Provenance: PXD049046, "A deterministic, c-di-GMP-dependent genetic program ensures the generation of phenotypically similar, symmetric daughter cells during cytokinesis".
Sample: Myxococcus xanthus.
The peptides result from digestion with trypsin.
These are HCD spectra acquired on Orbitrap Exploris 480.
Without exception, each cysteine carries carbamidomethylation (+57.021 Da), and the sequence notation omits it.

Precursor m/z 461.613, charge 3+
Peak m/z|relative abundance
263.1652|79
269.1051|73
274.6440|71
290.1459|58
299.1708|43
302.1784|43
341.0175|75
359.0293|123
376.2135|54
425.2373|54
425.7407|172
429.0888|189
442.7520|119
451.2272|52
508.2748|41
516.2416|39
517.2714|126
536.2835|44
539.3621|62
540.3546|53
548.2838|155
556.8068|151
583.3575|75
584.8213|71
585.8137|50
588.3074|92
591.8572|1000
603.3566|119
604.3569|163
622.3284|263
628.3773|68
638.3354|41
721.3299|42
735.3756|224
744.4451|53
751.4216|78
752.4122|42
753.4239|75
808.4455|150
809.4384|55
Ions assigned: [(591.8572, "y13++"), (299.1708, "internal GGAL")]
First choice: TVGGALLGAAGALRR
Conf.: 0.60
Precursor neutral mass: 1381.817 Da